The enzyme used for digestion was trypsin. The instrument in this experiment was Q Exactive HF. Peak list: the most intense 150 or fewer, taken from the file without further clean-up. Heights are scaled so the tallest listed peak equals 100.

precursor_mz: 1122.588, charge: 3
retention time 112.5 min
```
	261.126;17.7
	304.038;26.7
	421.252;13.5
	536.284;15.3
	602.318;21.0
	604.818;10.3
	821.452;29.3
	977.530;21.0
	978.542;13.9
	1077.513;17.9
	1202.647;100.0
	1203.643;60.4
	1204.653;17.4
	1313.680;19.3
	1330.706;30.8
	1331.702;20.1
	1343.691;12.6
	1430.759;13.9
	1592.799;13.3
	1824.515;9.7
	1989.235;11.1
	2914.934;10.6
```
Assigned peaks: b2 at 261.126, y3 at 421.252, y4 at 536.284, int(PYLLD) at 602.318, y7 at 821.452, y9 at 977.530, y9 M+1 at 978.542, b9 at 1077.513, y11 at 1202.647, y11 M+1 at 1203.643, y11 M+2 at 1204.653, y12-NH3 at 1313.680, y12 at 1330.706, y12 M+1 at 1331.702
Hits: {"M[Oxidation]LSQPYLLDPSITLGQYVQPQGVSVVDFVR": "probable, 90%"}
Mods: oxidation on M1; Theoretical neutral mass: 3364.7377 Da; Explained intensity: 79%